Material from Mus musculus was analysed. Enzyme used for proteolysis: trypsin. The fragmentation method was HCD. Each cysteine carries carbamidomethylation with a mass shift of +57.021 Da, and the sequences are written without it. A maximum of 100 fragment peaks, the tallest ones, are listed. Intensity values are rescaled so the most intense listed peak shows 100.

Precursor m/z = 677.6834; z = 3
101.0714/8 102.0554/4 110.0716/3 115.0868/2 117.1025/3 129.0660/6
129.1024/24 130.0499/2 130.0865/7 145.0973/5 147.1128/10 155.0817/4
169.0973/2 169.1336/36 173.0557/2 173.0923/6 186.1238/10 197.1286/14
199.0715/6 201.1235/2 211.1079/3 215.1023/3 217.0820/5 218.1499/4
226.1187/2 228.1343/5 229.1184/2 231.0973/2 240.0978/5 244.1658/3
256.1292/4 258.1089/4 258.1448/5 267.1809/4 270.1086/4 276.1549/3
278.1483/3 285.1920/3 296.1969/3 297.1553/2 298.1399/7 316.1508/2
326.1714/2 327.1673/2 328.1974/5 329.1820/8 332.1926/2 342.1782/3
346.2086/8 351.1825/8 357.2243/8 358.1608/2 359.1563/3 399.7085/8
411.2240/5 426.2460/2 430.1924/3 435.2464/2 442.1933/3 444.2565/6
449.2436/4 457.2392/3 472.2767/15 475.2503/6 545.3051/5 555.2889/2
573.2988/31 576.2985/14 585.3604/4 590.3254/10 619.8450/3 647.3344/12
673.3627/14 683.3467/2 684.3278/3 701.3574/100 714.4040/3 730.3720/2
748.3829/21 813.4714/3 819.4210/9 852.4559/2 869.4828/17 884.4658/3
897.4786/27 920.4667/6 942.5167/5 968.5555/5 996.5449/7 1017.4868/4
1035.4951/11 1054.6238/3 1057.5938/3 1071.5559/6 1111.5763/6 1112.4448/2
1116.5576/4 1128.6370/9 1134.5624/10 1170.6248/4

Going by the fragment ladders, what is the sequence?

Precursor m/z 677.6834 at 3+ works out to 2030.028 Da neutral mass.

y series, C-terminal residue first, counted from water plus a proton (19.018):
y1 147.1128: +128.0950 = K
y2 218.1499: +71.0371 = A
y3 346.2086: +128.0587 = Q
y4 475.2503: +129.0417 = E
y5 576.2985: +101.0482 = T
y6 647.3344: +71.0359 = A
y7 748.3829: +101.0485 = T
y8 819.4210: +71.0381 = A
y9 920.4667: +101.0457 = T
y10 1035.4951: +115.0284 = D
y11 1134.5624: +99.0673 = V
From the final y ion to the full peptide (MH+): 896.47 = an unread stretch

b series | from N-terminus | start H+ (1.007):
b 357.2243: +356.2170 = an unread stretch
b 444.2565: +87.0322 = S
b 573.2988: +129.0423 = E
b 701.3574: +128.0586 = Q
b 897.4786: +196.1212 = perhaps P + V (order unknown)
b 996.5449: +99.0663 = V
b 1111.5763: +115.0314 = D

So far the sequence reads [gap 356.2170]SEQ[gap 196.1212]VDTATATEQAK, with masses in place of the unread parts.

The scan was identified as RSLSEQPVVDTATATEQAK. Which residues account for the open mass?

- RSL: calculated 356.217, observed 356.2170
- PV: calculated 196.121, observed 196.1212
Whole peptide: calculated 2030.028 Da, measured 2030.028.

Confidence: 0.99
Fragment ions: 701.3574 (b(6)), 169.1336 (int(PV-CO)), 573.2988 (b(5)), 897.4786 (b(8)), 129.1024 (y(1)-H2O), 748.3829 (y(7)), 869.4828 (a(8)), 197.1286 (int(PV)), 673.3627 (a(6)), 576.2985 (y(5)), 647.3344 (y(6)), 1035.4951 (y(10)), 147.1128 (y(1)), 1134.5624 (y(11)), 819.4210 (y(8)), 101.0714 (imm(Q)), 399.7085 (b(7)^2), 346.2086 (y(3)), 357.2243 (b(3)), 329.1820 (y(3)-NH3), 351.1825 (b(6)^2), 130.0865 (y(1)-NH3), 298.1399 (int(VDT-H2O)), 996.5449 (b(9)), 173.0923 (int(TA)), 920.4667 (y(9)), 475.2503 (y(4)), 1111.5763 (b(10)), 444.2565 (b(4)), 199.0715 (int(SE-H2O)), 217.0820 (int(SE)), 545.3051 (a(5)), 328.1974 (y(3)-H2O), 145.0973 (int(TA-CO)), 411.2240 (int(PVVD)), 240.0978 (int(EQ-H2O)), 968.5555 (a(9)), 102.0554 (imm(E)), 1017.4868 (y(10)-H2O), 258.1089 (int(EQ)), 1116.5576 (y(11)-H2O), 155.0817 (int(TA-H2O)), 218.1499 (y(2)), 449.2436 (b(8)^2), 684.3278 (b(6)-NH3), 430.1924 (int(ATEQ)), 215.1023 (int(VD)), 342.1782 (b(6)-H2O^2), 359.1563 (int(TEQ)), 457.2392 (y(4)-H2O), 278.1483 (b(5)-H2O^2), 296.1969 (int(PVV)), 442.1933 (int(SEQP)), 226.1187 (int(QP)), 426.2460 (b(4)-H2O), 683.3467 (b(6)-H2O), 730.3720 (y(7)-H2O), 316.1508 (int(VDT)), 555.2889 (b(5)-H2O), 231.0973 (int(TE)), 201.1235 (y(2)-NH3)